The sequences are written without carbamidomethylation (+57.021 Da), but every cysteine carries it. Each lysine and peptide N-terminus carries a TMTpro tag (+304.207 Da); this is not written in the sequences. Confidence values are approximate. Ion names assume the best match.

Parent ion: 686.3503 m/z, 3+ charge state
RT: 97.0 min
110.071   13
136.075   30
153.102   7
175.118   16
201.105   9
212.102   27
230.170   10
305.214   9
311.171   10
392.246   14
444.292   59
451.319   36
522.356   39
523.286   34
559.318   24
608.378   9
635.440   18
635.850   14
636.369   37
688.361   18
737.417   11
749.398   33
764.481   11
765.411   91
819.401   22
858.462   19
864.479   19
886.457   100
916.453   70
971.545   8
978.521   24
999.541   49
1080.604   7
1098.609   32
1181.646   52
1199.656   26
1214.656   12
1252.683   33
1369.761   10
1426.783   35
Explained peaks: 175.118 is y1, 444.292 is y4, 559.318 is y5, 688.361 is y6, 819.401 is y7, 916.453 is y8, 392.246 is b1, 523.286 is b2, 636.369 is b3, 765.411 is b4, 864.479 is b5, 978.521 is b6, 608.378 is a3, 737.417 is a4, 136.075 is immonium Y, 305.214 is cleaved tag
Suggested sequence: SMLEVNYPMEN(+0.98)GIVR
Posterior probability: 99%
Could also be: none found
PTMs: deamidation on N11; Formula: C83[13C]7H146N20[15N]2O28S2; Precursor mass error: -0.2 ppm; Explained intensity: 44%; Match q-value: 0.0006; Observed mass: 2056.029 Da; Residues whose order the peaks leave open: G12-V14

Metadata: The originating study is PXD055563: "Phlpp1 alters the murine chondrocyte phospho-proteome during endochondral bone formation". Organism of origin: Mus musculus. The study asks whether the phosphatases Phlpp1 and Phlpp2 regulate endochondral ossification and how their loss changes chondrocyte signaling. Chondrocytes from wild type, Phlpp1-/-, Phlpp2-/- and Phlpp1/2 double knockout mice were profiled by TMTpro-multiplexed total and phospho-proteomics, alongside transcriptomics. Recorded for this sample: material: chondrocytes; extract: total protein (unenriched); fraction: 12. Digestion protease: trypsin. The instrument was Orbitrap Fusion Lumos.